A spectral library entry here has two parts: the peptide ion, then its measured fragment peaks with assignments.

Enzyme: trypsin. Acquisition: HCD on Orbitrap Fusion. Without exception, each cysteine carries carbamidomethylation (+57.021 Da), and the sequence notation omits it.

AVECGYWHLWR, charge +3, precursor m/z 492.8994
* 126.092 -> 11
* 129.066 -> 17
* 129.102 -> 11
* 130.065 -> 7
* 132.081 -> 7
* 136.076 -> 27 <Y immonium>
* 143.118 -> 100 <a2>
* 147.113 -> 10
* 157.134 -> 10
* 159.092 -> 30 <W immonium>
* 170.060 -> 12
* 171.113 -> 22 <b2>
* 173.129 -> 8
* 173.463 -> 9
* 175.119 -> 27 <y1>
* 181.061 -> 8
* 185.129 -> 8
* 187.144 -> 18
* 193.097 -> 7
* 199.181 -> 8
* 201.124 -> 20 <internal VE-CO>
* 207.113 -> 8
* 215.139 -> 9
* 218.060 -> 7 <internal CG>
* 221.129 -> 78
* 229.118 -> 8 <internal VE>
* 233.165 -> 7
* 235.108 -> 9
* 249.124 -> 24
* 263.139 -> 11
* 264.143 -> 13
* 272.070 -> 8 <internal EC-H2O>
* 289.134 -> 9
* 290.081 -> 7 <internal EC>
* 303.146 -> 12
* 306.160 -> 6
* 306.175 -> 6 <y4^2>
* 329.092 -> 14 <internal ECG-H2O>
* 347.102 -> 7 <internal ECG>
* 360.156 -> 6
* 361.199 -> 32 <y2>
* 381.123 -> 9 <internal CGY>
* 381.214 -> 10
* 399.214 -> 11 <y5^2>
* 435.272 -> 6
* 464.160 -> 7
* 474.283 -> 37 <y3>
* 509.257 -> 14 <y7^2>
* 550.299 -> 7
* 580.761 -> 7 <y8-NH3^2>
* 589.272 -> 23 <y8^2>
* 593.293 -> 38
* 611.341 -> 53 <y4>
* 633.298 -> 13
* 644.788 -> 32 <y9-H2O^2>
* 651.289 -> 12
* 653.793 -> 16 <y9^2>
* 740.362 -> 48
* 775.435 -> 7
* 797.422 -> 40 <y5>
* 798.354 -> 6
* 863.509 -> 6
* 960.483 -> 9 <y6>
* 1017.504 -> 32 <y7>
Reliability: 99%

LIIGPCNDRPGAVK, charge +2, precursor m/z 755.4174
* 129.101 -> 22 <y1-H2O>
* 130.085 -> 14 <y1-NH3>
* 136.075 -> 17
* 147.112 -> 29 <y1>
* 171.148 -> 13
* 173.127 -> 12
* 173.463 -> 15
* 175.118 -> 9
* 197.127 -> 8
* 199.143 -> 9
* 199.179 -> 79 <a2>
* 200.102 -> 6
* 201.122 -> 13
* 215.138 -> 67
* 216.096 -> 5
* 225.122 -> 15
* 227.174 -> 73 <b2>
* 228.133 -> 20 <internal GAV>
* 243.132 -> 100
* 244.091 -> 8
* 244.164 -> 6
* 246.180 -> 12 <y2>
* 258.143 -> 6
* 274.177 -> 5
* 275.180 -> 10
* 276.154 -> 8
* 276.183 -> 13
* 277.187 -> 15
* 278.190 -> 16
* 284.195 -> 7 <internal IIG>
* 296.195 -> 11
* 318.092 -> 5
* 324.190 -> 19
* 342.200 -> 45
* 359.117 -> 5
* 407.193 -> 9
* 431.175 -> 5
* 471.290 -> 7 <y5>
* 541.250 -> 5
* 557.273 -> 11 <y10^2>
* 565.262 -> 11
* 585.784 -> 25 <y11^2>
* 604.827 -> 8
* 627.389 -> 16 <y6>
* 642.326 -> 17 <y12^2>
* 666.310 -> 9
* 693.318 -> 10
* 729.385 -> 9
* 757.488 -> 16
* 780.351 -> 8
* 821.376 -> 7
* 856.466 -> 6
* 867.381 -> 29
* 899.487 -> 12
* 938.418 -> 42
* 970.527 -> 7
* 1049.451 -> 19
* 1066.474 -> 24
* 1081.491 -> 13
* 1113.538 -> 22 <y10>
* 1165.542 -> 23
* 1170.559 -> 48 <y11>
* 1264.620 -> 6
* 1283.641 -> 18 <y12>
Reliability: 99%

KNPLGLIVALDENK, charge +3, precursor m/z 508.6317
* 129.101 -> 40 <y1-H2O>
* 130.085 -> 12 <y1-NH3>
* 136.075 -> 46
* 143.117 -> 25 <internal LG-CO>
* 144.080 -> 13
* 147.112 -> 25 <y1>
* 157.132 -> 22 <internal AL-CO>
* 159.091 -> 10
* 171.112 -> 22 <internal LG>
* 173.091 -> 8
* 173.127 -> 24
* 173.458 -> 17
* 175.118 -> 22
* 183.148 -> 8
* 185.127 -> 16 <internal AL>
* 185.163 -> 25 <internal IV-CO>
* 187.143 -> 48
* 191.117 -> 14
* 197.127 -> 10
* 199.179 -> 11
* 200.138 -> 11
* 201.122 -> 22 <internal LD-CO>
* 207.096 -> 10
* 213.158 -> 12 <internal IV>
* 215.138 -> 25
* 219.111 -> 9
* 219.148 -> 8
* 226.117 -> 12 <b2-NH3>
* 229.117 -> 13 <internal LD>
* 242.148 -> 8
* 244.128 -> 8 <y2-NH3>
* 245.076 -> 9 <internal DE>
* 261.154 -> 39 <y2>
* 267.147 -> 23
* 272.170 -> 8
* 284.159 -> 11
* 284.195 -> 7 <internal LGL>
* 300.153 -> 10 <internal ALD>
* 353.252 -> 8
* 372.186 -> 16 <y3-H2O>
* 381.247 -> 23 <internal PLGL>
* 390.196 -> 18 <y3>
* 494.331 -> 17 <internal PLGLI>
* 502.294 -> 9
* 505.222 -> 52 <y4>
* 510.300 -> 18 <b5>
* 564.311 -> 11
* 606.357 -> 21 <b6-NH3>
* 613.362 -> 15
* 618.305 -> 61 <y5>
* 623.383 -> 100 <b6>
* 630.354 -> 10
* 632.354 -> 8
* 689.341 -> 88 <y6>
* 692.367 -> 13
* 712.430 -> 9
* 719.442 -> 9 <b7-NH3>
* 731.425 -> 15
* 736.467 -> 75 <b7>
* 788.409 -> 54 <y7>
* 805.451 -> 35
* 835.530 -> 10 <b8>
* 872.419 -> 8
* 947.496 -> 8
Reliability: 99%

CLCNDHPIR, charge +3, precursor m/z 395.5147
* 110.071 -> 27 <H immonium>
* 115.086 -> 4
* 116.016 -> 6
* 119.048 -> 8
* 120.080 -> 16
* 129.065 -> 7
* 129.102 -> 30
* 130.086 -> 14
* 131.117 -> 9
* 133.042 -> 25 <a1>
* 136.075 -> 100
* 143.117 -> 5
* 145.060 -> 10
* 147.112 -> 24
* 155.080 -> 4
* 155.117 -> 7
* 157.133 -> 6
* 158.091 -> 6 <y1-NH3>
* 159.112 -> 9
* 161.037 -> 4
* 171.075 -> 4
* 173.091 -> 4
* 173.127 -> 5
* 173.460 -> 5
* 175.118 -> 34 <y1>
* 178.085 -> 7
* 183.112 -> 7
* 185.163 -> 4
* 187.143 -> 4
* 197.127 -> 4
* 199.179 -> 17
* 201.086 -> 6
* 201.122 -> 5
* 216.096 -> 5
* 223.106 -> 10
* 229.099 -> 13
* 230.058 -> 4
* 244.164 -> 4
* 246.125 -> 29 <a2>
* 248.159 -> 7
* 257.094 -> 4
* 258.107 -> 4
* 267.107 -> 9
* 274.120 -> 7 <b2>
* 288.201 -> 33 <y2>
* 310.174 -> 9
* 343.232 -> 4
* 366.175 -> 7
* 385.253 -> 38 <y3>
* 390.105 -> 7 <internal CND>
* 421.205 -> 4
* 439.216 -> 4
* 450.253 -> 6
* 456.208 -> 5 <y7^2>
* 517.269 -> 11
* 522.311 -> 13 <y4>
* 539.253 -> 3
* 565.278 -> 16
* 576.273 -> 11
* 675.342 -> 6
* 677.298 -> 24
* 678.362 -> 13
* 751.378 -> 4 <y6>
* 804.382 -> 4
Reliability: 99%

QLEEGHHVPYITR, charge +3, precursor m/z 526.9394
* 136.076 -> 26 <Y immonium>
* 143.118 -> 3
* 147.113 -> 3
* 175.119 -> 11 <y1>
* 185.165 -> 6
* 187.144 -> 10 <internal IT-CO>
* 196.145 -> 4
* 197.129 -> 20 <internal VP>
* 209.140 -> 4 <internal HV-CO>
* 213.160 -> 3
* 214.155 -> 9 <a2>
* 215.139 -> 7 <internal IT>
* 225.124 -> 4 <b2-NH3>
* 233.129 -> 5 <internal PY-CO>
* 237.123 -> 3
* 237.135 -> 4 <internal HV>
* 242.150 -> 3 <b2>
* 261.124 -> 6 <internal PY>
* 265.119 -> 4
* 267.117 -> 6
* 276.167 -> 3 <y2>
* 310.177 -> 3
* 325.188 -> 22 <y5^2>
* 389.251 -> 8 <y3>
* 393.189 -> 8
* 401.215 -> 11
* 407.187 -> 25 <b7-H2O^2>
* 442.723 -> 6
* 443.217 -> 6
* 445.225 -> 4
* 456.721 -> 8 <b8-H2O^2>
* 481.242 -> 6
* 514.299 -> 14
* 520.936 -> 10 <prec-H2O^3>
* 521.269 -> 14 <prec-NH3^3>
* 522.773 -> 3
* 525.273 -> 6
* 540.292 -> 5 <y9^2>
* 552.315 -> 11 <y4>
* 595.807 -> 4 <y10-H2O^2>
* 604.813 -> 5 <y10^2>
* 627.285 -> 7
* 640.379 -> 5
* 643.342 -> 12
* 648.312 -> 5
* 649.368 -> 100 <y5>
* 660.329 -> 8 <y11-H2O^2>
* 669.335 -> 10 <y11^2>
* 676.305 -> 15 <b6-H2O>
* 677.299 -> 9
* 708.368 -> 6
* 725.876 -> 4 <y12^2>
* 740.368 -> 4
* 744.390 -> 17
* 748.436 -> 14 <y6>
* 757.385 -> 4
* 786.355 -> 5
* 813.365 -> 4 <b7-H2O>
* 814.350 -> 20 <b7-NH3>
* 837.412 -> 12
* 885.495 -> 9 <y7>
* 907.453 -> 8
* 913.418 -> 6 <b8-NH3>
* 938.457 -> 12
Reliability: 99%

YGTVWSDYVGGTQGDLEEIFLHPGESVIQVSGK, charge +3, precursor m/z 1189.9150
* 159.091 -> 11 <W immonium>
* 173.465 -> 69
* 204.134 -> 6 <y2>
* 221.092 -> 6 <b2>
* 291.166 -> 25 <y3>
* 304.129 -> 28 <b3-H2O>
* 322.140 -> 29 <b3>
* 375.203 -> 21
* 389.146 -> 5 <internal WSD>
* 390.235 -> 13 <y4>
* 393.213 -> 16 <a4>
* 403.197 -> 25 <b4-H2O>
* 421.208 -> 18 <b4>
* 501.265 -> 6 <y5-NH3>
* 518.294 -> 9 <y5>
* 552.207 -> 5 <internal WSDY>
* 579.292 -> 15 <a5>
* 589.276 -> 11 <b5-H2O>
* 607.287 -> 14 <b5>
* 631.376 -> 5 <y6>
* 651.277 -> 8
* 666.325 -> 5 <a6>
* 676.309 -> 6 <b6-H2O>
* 694.322 -> 8 <b6>
* 791.337 -> 5 <b7-H2O>
* 809.349 -> 11 <b7>
* 817.478 -> 5 <y8>
* 954.399 -> 10 <b8-H2O>
* 972.410 -> 11 <b8>
* 991.530 -> 5 <y18^2>
* 1003.542 -> 8 <y10>
* 1026.459 -> 5
* 1050.178 -> 10
* 1053.469 -> 14 <b9-H2O>
* 1071.475 -> 14 <b9>
* 1077.555 -> 13 <y20^2>
* 1100.594 -> 76 <y11>
* 1133.075 -> 6 <y21-NH3^2>
* 1141.589 -> 6 <y21^2>
* 1184.245 -> 10 <prec-NH3^3>
* 1192.116 -> 6 <y22^2>
* 1220.618 -> 18 <y23^2>
* 1237.656 -> 25 <y12>
* 1240.126 -> 6 <y24-H2O^2>
* 1249.130 -> 100 <y24^2>
* 1298.667 -> 30 <y25^2>
* 1350.736 -> 5 <y13>
* 1351.744 -> 7 <y13+i>
* 1372.190 -> 6
* 1380.191 -> 17 <y26^2>
* 1397.668 -> 12
* 1437.711 -> 14 <y27^2>
* 1438.213 -> 37 <y27^2+i>
* 1472.240 -> 5
* 1472.724 -> 7 <y28-NH3^2>
* 1481.227 -> 42 <y28^2>
* 1496.739 -> 5
* 1497.801 -> 14 <y14>
* 1500.799 -> 5
* 1566.259 -> 8
* 1574.269 -> 30 <y29^2>
* 1611.901 -> 5
* 1739.931 -> 5 <y16>
* 1740.925 -> 7 <y16+i>
Reliability: 99%